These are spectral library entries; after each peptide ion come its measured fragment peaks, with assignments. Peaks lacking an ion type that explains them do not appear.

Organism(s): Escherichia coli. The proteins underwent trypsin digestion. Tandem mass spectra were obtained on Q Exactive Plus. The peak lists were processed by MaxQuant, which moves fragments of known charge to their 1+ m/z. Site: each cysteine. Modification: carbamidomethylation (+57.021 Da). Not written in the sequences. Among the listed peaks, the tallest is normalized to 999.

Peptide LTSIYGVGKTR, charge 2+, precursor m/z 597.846
187.145 217 a2+
215.140 223 b2+
284.162 370 b3-H2O+
302.173 104 b3+
390.723 132 y7++
397.248 62 b4-H2O+
447.265 63 y8++
461.283 61 y4+
541.309 212 y10++
617.374 646 y6+
780.435 997 y7+
893.524 66 y8+
980.551 999 y9+
Chance of being right: 99%